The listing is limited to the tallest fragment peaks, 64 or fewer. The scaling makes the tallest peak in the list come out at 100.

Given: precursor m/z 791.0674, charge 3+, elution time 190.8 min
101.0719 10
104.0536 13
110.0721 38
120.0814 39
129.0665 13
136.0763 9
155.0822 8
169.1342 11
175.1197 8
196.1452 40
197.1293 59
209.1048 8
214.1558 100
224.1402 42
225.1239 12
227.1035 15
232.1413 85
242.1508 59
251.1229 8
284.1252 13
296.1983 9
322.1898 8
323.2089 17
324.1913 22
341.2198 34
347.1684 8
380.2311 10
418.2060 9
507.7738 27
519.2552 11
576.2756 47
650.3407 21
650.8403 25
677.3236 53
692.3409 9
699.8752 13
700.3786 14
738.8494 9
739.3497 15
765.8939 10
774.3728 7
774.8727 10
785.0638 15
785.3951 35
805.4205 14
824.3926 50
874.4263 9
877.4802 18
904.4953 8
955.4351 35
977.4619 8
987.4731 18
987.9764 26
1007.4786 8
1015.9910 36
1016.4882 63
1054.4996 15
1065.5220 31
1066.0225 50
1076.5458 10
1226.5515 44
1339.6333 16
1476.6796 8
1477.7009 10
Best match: QLVGPESIAHIGDVMFTGTADGR
Confidence in the match: 99%
Modified residues: none | Formula: C102H163N29O34S | Theoretical neutral mass: 2370.1638 Da | Error: +7.0 ppm | Cleavages seen: 18 of 22 | Species: Homo sapiens | Neutral mass: 2370.180 Da
Explained peaks:
mz,ion
175.1197,y1
232.1413,y2
347.1684,y3
418.2060,y4
519.2552,y5
576.2756,y6
677.3236,y7
824.3926,y8
955.4351,y9
1054.4996,y10
1226.5515,y12
1339.6333,y13
738.8494,y14 2+
774.3728,y15 2+
874.4263,y17 2+
987.4731,y19 2+
1015.9910,y20 2+
1065.5220,y21 2+
242.1508,b2
341.2198,b3
251.1229,y5-H2O 2+
1007.4786,y20-NH3 2+
224.1402,b2-H2O
225.1239,b2-NH3
323.2089,b3-H2O
324.1913,b3-NH3
380.2311,b4-H2O
877.4802,b9-H2O
507.7738,b10-H2O 2+
650.3407,b13-H2O 2+
699.8752,b14-H2O 2+
765.8939,b15-NH3 2+
101.0719,a1
214.1558,a2
785.0638,parent-H2O 3+
785.3951,parent-NH3 3+
155.0822,int(GP)
209.1048,int(AH)
227.1035,int(PE)
284.1252,int(GPE)
322.1898,int(IAH)
104.0536,imm(M)
110.0721,imm(H)
120.0814,imm(F)
650.8403,b13-H2O 2+ isotope
700.3786,b14-H2O 2+ isotope
739.3497,y14 2+ isotope
774.8727,y15 2+ isotope
987.9764,y19 2+ isotope
1016.4882,y20 2+ isotope
1066.0225,y21 2+ isotope

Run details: Source species: Homo sapiens. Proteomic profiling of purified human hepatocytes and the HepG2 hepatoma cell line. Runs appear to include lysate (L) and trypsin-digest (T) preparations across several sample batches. Sample details: method: Q Exactive, LC-MS/MS. The method of fragmentation was HCD.